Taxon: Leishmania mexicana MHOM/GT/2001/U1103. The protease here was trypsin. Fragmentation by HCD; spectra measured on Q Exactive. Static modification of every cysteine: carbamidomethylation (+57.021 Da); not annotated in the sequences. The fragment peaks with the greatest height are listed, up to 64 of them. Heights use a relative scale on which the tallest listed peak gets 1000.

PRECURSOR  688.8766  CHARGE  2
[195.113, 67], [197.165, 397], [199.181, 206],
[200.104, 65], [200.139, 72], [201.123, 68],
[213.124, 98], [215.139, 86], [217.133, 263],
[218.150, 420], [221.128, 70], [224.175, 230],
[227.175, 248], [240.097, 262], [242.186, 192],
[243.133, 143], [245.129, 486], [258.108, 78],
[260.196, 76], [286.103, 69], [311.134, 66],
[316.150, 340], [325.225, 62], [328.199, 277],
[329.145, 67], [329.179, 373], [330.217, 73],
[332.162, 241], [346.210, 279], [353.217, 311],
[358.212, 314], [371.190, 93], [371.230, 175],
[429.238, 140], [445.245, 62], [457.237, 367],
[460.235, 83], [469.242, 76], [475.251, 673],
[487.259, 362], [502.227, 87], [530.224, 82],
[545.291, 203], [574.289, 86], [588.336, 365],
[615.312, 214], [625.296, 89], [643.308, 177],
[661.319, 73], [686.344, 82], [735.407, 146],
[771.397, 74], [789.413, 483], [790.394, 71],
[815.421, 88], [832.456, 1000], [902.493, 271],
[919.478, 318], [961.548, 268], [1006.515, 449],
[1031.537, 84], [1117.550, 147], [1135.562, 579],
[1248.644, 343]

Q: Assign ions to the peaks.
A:
m/z 200.10: internal QA
m/z 200.14: y2-H2O
m/z 201.12: y2-NH3
m/z 215.14: internal LE-CO
m/z 217.13: internal PF-CO
m/z 218.15: y2
m/z 224.18: b2-H2O
m/z 240.10: internal EQ-H2O
m/z 242.19: b2
m/z 243.13: internal LE
m/z 245.13: internal PF
m/z 258.11: internal EQ
m/z 311.13: internal EQA-H2O
m/z 328.20: y3-H2O
m/z 329.15: internal EQA
m/z 329.18: y3-NH3
m/z 332.16: internal SPF
m/z 346.21: y3
m/z 353.22: b3-H2O
m/z 358.21: internal PFI
m/z 371.19: internal IEQ
m/z 371.23: b3
m/z 445.25: internal SPFI
m/z 457.24: y4-H2O
m/z 475.25: y4
m/z 545.29: b5
m/z 588.34: y5
m/z 615.31: internal PFIEQ
m/z 735.41: y6
m/z 771.40: b7-H2O
m/z 789.41: b7
m/z 815.42: y7-NH3
m/z 832.46: y7
m/z 902.49: b8
m/z 919.48: y8
m/z 1006.52: y9
m/z 1031.54: b9
m/z 1117.55: y10-H2O
m/z 1135.56: y10
m/z 1248.64: y11

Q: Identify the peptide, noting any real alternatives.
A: KLESSPFIEQAK - high

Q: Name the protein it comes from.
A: Heat shock protein 83-1 (LMXM_32_0312, E9B3L2), residues 473 to 484.

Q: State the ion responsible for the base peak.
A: Peak at m/z 832.456, assigned y7: the last 7 residues (PFIEQAK), charge 1+.

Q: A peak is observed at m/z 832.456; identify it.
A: That peak, m/z 832.456, is y7: the last 7 residues (PFIEQAK), charge 1+.

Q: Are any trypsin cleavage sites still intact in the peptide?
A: 1 skipped, after K1.